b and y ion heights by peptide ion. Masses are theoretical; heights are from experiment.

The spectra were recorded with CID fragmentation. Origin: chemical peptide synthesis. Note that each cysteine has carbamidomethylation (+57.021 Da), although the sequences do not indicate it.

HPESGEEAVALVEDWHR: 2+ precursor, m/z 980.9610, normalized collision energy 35
312.18 (2) (y2)
364.16 (1) (b3)
498.26 (42) (y3)
504.23 (1) (b10++)
613.28 (13) (y4)
637.26 (3) (b6)
732.34 (3) (b14++)
742.33 (13) (y5)
766.30 (5) (b7)
799.38 (7) (y14++)
837.34 (4) (b8)
841.40 (19) (y6)
863.91 (27) (y15++)
893.91 (2) (b16++)
912.43 (100) (y16++)
936.41 (17) (b9)
954.48 (18) (y7)
1007.44 (7) (b10)
1025.52 (28) (y8)
1120.53 (8) (b11)
1124.58 (11) (y9)
1195.62 (16) (y10)
1219.60 (9) (b12)
1324.66 (8) (y11)
1348.64 (7) (b13)
1453.71 (2) (y12)
1463.66 (24) (b14)
1510.73 (7) (y13)
1597.76 (68) (y14)
1649.74 (4) (b15)
1726.80 (60) (y15)
1786.80 (9) (b16)
1823.86 (2) (y16)

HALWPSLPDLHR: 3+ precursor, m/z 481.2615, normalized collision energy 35
175.12 (4) (y1)
209.10 (2) (b2)
213.13 (4) (y3++)
270.65 (1) (y4++)
303.16 (4) (b5++)
312.18 (4) (y2)
319.17 (96) (y5++)
322.19 (2) (b3)
346.68 (7) (b6++)
375.72 (10) (y6++)
403.22 (3) (b7++)
425.26 (8) (y3)
451.75 (3) (b8++)
467.76 (10) (y8++)
508.27 (8) (b4)
509.26 (2) (b9++)
540.29 (8) (y4)
560.80 (2) (y9++)
605.32 (1) (b5)
617.34 (4) (y10++)
634.33 (4) (b11++)
637.34 (100) (y5)
652.86 (3) (y11++)
692.35 (15) (b6)
750.43 (4) (y6)
805.44 (31) (b7)
837.46 (1) (y7)
934.51 (2) (y8)

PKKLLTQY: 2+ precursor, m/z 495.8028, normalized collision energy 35
182.08 (9) (y1)
226.15 (21) (b2)
310.14 (9) (y2)
341.24 (4) (b6++)
354.25 (8) (b3)
383.23 (5) (y6++)
405.27 (100) (b7++)
411.19 (19) (y3)
447.28 (10) (y7++)
467.33 (16) (b4)
524.27 (5) (y4)
580.42 (42) (b5)
637.36 (6) (y5)
681.47 (20) (b6)
765.45 (49) (y6)
809.52 (15) (b7)
893.55 (10) (y7)

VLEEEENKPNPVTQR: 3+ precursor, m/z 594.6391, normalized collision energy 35
213.16 (11) (b2)
300.68 (7) (y5++)
342.20 (6) (b3)
404.23 (8) (y3)
406.22 (11) (y7++)
470.27 (8) (y8++)
471.24 (8) (b4)
503.29 (3) (y4)
527.29 (11) (y9++)
600.29 (14) (b5)
656.34 (18) (y11++)
689.85 (3) (b12++)
720.86 (62) (y12++)
729.33 (3) (b6)
785.38 (100) (y13++)
811.44 (7) (y7)
841.92 (17) (y14++)
843.37 (7) (b7)
971.47 (4) (b8)

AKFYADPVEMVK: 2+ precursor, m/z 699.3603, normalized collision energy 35
200.14 (4) (b2)
246.18 (2) (y2)
347.21 (13) (b3)
348.67 (2) (b6++)
377.22 (6) (y3)
506.26 (7) (y4)
510.27 (15) (b4)
511.25 (4) (b9++)
576.77 (2) (b10++)
581.31 (14) (b5)
599.79 (2) (y10++)
605.33 (1) (y5)
626.31 (2) (b11++)
663.84 (12) (y11++)
702.39 (7) (y6)
817.41 (36) (y7)
888.45 (47) (y8)
892.46 (3) (b8)
1021.50 (10) (b9)
1051.51 (61) (y9)
1152.54 (8) (b10)
1198.58 (100) (y10)
1251.61 (14) (b11)

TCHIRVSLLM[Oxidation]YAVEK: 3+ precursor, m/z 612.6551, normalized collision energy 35
200.08 (1) (b3++)
223.63 (2) (y4++)
256.62 (1) (b4++)
262.09 (12) (b2)
276.16 (4) (y2)
334.67 (6) (b5++)
375.22 (4) (y3)
378.68 (2) (y6++)
384.20 (6) (b6++)
399.14 (5) (b3)
427.72 (10) (b7++)
435.23 (7) (y7++)
446.26 (3) (y4)
484.26 (27) (b8++)
491.77 (5) (y8++)
512.23 (11) (b4)
535.28 (11) (y9++)
540.80 (23) (b9++)
584.82 (43) (y10++)
662.87 (6) (y11++)
668.33 (6) (b5)
695.85 (6) (b11++)
719.41 (22) (y12++)
731.37 (15) (b12++)
756.36 (25) (y6)
767.40 (10) (b6)
780.90 (6) (b13++)
787.94 (100) (y13++)
845.43 (13) (b14++)
854.43 (8) (b7)
867.96 (5) (y14++)
869.44 (10) (y7)
967.51 (7) (b8)
982.53 (5) (y8)
1069.56 (3) (y9)
1080.60 (1) (b9)
1168.63 (2) (y10)

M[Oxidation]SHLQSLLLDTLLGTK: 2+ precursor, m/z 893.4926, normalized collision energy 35
305.18 (7) (y3)
372.13 (8) (b3)
418.27 (9) (y4)
485.22 (13) (b4)
520.28 (2) (b9++)
531.35 (5) (y5)
613.28 (17) (b5)
628.32 (7) (b11++)
632.40 (34) (y6)
700.31 (6) (b6)
707.93 (1) (y13++)
741.41 (1) (b13++)
747.42 (27) (y7)
769.92 (2) (b14++)
776.46 (100) (y14++)
813.39 (13) (b7)
820.44 (6) (b15++)
860.51 (33) (y8)
926.48 (18) (b8)
973.59 (38) (y9)
1039.56 (15) (b9)
1086.68 (19) (y10)
1154.59 (18) (b10)
1173.71 (48) (y11)
1255.64 (4) (b11)
1301.77 (46) (y12)
1368.72 (4) (b12)
1414.85 (26) (y13)
1481.80 (10) (b13)
1538.82 (3) (b14)
1551.91 (3) (y14)
1639.87 (2) (b15)

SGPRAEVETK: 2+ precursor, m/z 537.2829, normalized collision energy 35
248.16 (43) (y2)
377.20 (2) (y3)
398.21 (2) (b4)
413.71 (2) (b8++)
416.73 (2) (y7++)
464.23 (4) (b9++)
465.26 (3) (y8++)
469.25 (3) (b5)
476.27 (13) (y4)
493.77 (2) (y9++)
598.29 (18) (b6)
676.35 (8) (y6)
697.36 (11) (b7)
826.41 (100) (b8)
927.45 (22) (b9)
929.51 (4) (y8)

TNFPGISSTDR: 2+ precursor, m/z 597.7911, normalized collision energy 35
216.10 (19) (b2)
363.17 (30) (b3)
391.19 (1) (y3)
416.71 (6) (y8++)
478.23 (5) (y4)
490.25 (38) (y9++)
547.27 (1) (y10++)
565.26 (18) (y5)
630.32 (6) (b6)
678.34 (2) (y6)
717.36 (2) (b7)
735.36 (6) (y7)
832.42 (100) (y8)
979.48 (19) (y9)

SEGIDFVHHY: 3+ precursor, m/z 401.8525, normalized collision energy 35
217.08 (20) (b2)
351.67 (6) (y5++)
409.19 (3) (y6++)
456.20 (3) (y3)
465.73 (3) (y7++)
494.24 (100) (y8++)
502.21 (2) (b5)
511.74 (3) (b9++)
558.76 (5) (y9++)
817.36 (2) (y6)

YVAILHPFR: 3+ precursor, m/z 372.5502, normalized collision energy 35
263.14 (14) (b2)
278.65 (1) (y4++)
335.20 (4) (y5++)
349.21 (1) (b6++)
391.74 (3) (y6++)
419.24 (3) (y3)
427.26 (100) (y7++)
476.79 (8) (y8++)

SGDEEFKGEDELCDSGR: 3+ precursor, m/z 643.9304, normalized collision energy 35
232.14 (2) (y2)
260.09 (6) (b3)
297.62 (11) (y5++)
319.17 (12) (y3)
354.16 (13) (y6++)
389.13 (5) (b4)
418.68 (2) (y7++)
434.20 (35) (y4)
476.20 (5) (y8++)
490.20 (4) (b9++)
518.17 (9) (b5)
547.72 (12) (b10++)
569.23 (3) (y10++)
594.23 (100) (y5)
612.24 (21) (b11++)
633.27 (10) (y11++)
665.24 (7) (b6)
668.78 (38) (b12++)
706.81 (23) (y12++)
707.31 (46) (y6)
748.80 (7) (b13++)
771.33 (26) (y13++)
793.34 (6) (b7)
806.31 (10) (b14++)
836.36 (31) (y7)
850.36 (5) (b8)
893.37 (22) (y15++)
921.88 (3) (y16++)
951.38 (5) (y8)
979.40 (7) (b9)
1094.43 (5) (b10)
1223.47 (15) (b11)
1336.55 (6) (b12)